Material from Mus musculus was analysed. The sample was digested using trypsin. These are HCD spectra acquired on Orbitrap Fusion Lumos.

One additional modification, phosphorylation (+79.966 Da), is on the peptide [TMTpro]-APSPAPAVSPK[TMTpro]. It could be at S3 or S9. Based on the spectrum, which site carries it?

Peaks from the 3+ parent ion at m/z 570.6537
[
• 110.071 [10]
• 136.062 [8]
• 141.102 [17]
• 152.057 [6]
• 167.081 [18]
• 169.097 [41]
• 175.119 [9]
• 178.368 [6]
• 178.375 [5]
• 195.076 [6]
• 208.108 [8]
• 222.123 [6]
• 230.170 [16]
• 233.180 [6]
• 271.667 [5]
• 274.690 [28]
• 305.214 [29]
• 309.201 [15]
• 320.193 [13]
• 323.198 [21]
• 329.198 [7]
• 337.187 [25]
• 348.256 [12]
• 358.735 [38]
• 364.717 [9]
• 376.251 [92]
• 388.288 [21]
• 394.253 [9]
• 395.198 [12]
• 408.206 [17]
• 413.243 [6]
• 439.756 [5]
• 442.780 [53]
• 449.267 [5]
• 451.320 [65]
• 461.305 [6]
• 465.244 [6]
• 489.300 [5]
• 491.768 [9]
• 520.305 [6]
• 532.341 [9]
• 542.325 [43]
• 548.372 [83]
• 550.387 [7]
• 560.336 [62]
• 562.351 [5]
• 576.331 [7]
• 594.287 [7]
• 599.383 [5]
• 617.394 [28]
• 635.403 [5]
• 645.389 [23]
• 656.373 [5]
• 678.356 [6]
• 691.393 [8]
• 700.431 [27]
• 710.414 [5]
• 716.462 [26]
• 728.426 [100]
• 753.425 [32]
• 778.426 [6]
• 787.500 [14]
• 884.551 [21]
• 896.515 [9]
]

y6++ at 491.768, b3 at 560.336 and b5 at 728.426 will fit S9 but will not fit S3. Modification site S9, peptide [TMTpro]-APSPAPAVS[Phospho]PK[TMTpro].

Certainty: confident, 99%
Peak annotations: internal PA-CO 141.102; internal PA 169.097; y2++ 274.690; whole tag 305.214; y3-H3PO4++ 309.201; internal PAPA 337.187; a1 348.256; y4-H3PO4++ 358.735; b1 376.251; y5-H3PO4++ 394.253; y6-H3PO4++ 442.780; y1 451.320; y6++ 491.768; a3 532.341; b3-H2O 542.325; y2 548.372; b3 560.336; y3-H3PO4 617.394; a5 700.431; b5-H2O 710.414; y4-H3PO4 716.462; b5 728.426; y5-H3PO4 787.500; y6-H3PO4 884.551; b7 896.515